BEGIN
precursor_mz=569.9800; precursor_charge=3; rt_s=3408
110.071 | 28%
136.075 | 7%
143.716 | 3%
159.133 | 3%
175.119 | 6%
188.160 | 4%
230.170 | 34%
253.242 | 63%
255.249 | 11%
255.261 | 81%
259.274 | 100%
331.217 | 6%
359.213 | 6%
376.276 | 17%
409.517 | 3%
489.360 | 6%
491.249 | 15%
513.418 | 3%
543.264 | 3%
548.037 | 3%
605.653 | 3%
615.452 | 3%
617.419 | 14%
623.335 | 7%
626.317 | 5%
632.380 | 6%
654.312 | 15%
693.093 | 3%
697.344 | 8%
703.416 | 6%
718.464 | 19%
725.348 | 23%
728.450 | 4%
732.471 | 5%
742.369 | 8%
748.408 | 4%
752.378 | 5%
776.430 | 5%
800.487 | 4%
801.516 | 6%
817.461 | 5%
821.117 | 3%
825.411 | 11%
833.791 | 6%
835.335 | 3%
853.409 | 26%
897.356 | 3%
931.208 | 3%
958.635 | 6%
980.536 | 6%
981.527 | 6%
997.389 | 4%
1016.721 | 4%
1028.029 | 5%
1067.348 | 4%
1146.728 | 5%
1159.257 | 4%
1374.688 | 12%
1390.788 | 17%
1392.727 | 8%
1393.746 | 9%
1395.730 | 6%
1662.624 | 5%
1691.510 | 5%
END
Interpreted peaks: 110.071 [imm H] | 136.075 [imm Y] | 230.170 [intact tag] | 331.217 [b1] | 376.276 [y1] | 489.360 [y2] | 491.249 [b2] | 617.419 [y3] | 626.317 [a3] | 654.312 [b3] | 718.464 [y4] | 725.348 [b4] | 825.411 [a5] | 853.409 [b5]
Assignment: (tmt)-TC(cam)YAQHTQIK(tmt) (confidence 0.99)
Calculated monoisotopic mass: 1706.9180 Da
Bonds covered: 9 of 9
Protein match: Small ribosomal subunit protein eS1 (MGAL_10B057105, A0A8B6CX88)

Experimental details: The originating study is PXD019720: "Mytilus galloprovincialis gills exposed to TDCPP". The sample was taken from Mytilus galloprovincialis. Sample details: run type: fraction series; material: gills; mixed conditions: control, solvent control (acetone) and TDCPP 10 µg/L at 7 and 28 days; extract: high pH reversed-phase peptide fraction; fraction: fraction 5. Digestion enzyme: trypsin. For these measurements the instrument was LTQ Orbitrap Elite.